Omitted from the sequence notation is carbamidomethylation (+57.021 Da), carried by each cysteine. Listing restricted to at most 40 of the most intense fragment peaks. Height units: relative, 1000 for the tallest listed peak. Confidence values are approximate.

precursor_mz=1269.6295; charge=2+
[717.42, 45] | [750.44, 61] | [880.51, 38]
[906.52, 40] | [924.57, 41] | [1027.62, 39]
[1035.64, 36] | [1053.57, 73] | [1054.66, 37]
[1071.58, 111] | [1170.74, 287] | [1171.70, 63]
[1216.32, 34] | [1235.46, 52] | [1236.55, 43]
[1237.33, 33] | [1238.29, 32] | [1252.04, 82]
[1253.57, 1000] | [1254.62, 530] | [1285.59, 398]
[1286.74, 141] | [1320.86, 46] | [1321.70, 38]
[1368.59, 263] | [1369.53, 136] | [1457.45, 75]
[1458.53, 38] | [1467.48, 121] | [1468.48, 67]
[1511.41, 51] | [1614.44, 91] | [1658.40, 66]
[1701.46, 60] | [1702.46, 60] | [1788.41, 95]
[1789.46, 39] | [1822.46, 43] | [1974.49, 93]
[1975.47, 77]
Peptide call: HILVTGESSFVDPEFYSSSIPAR
Confidence: strong
PTMs: none
Molecular formula: C115H172N28O37
Explained intensity: 77%
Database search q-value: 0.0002
Protein's organism: Rattus norvegicus
Measured neutral mass: 2537.244 Da
Residues whose order the peaks leave open: H1-T5, G6-E7, P13-E14, S17-R23
Peak annotations: y7 (717.42), b7 (750.44), b10 (1071.58), y11-H2O (1235.46), y11-H2O M+1 (1236.55), y11 (1253.57), y11 M+1 (1254.62), b12 (1285.59), b12 M+1 (1286.74), y12 (1368.59), y12 M+1 (1369.53), y13 (1467.48), y13 M+1 (1468.48), b14 (1511.41), y14 (1614.44), b15 (1658.40), y15 (1701.46), y15 M+1 (1702.46), y16 (1788.41), y16 M+1 (1789.46), y18 (1974.49), y18 M+1 (1975.47)

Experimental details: Derived from Rattus norvegicus. Recorded for this sample: strain: Brown Norway; material: retina. Digestion: trypsin. Source instrument: LTQ Orbitrap Velos. Fragments were measured at unit resolution, so match them within 0.5 m/z.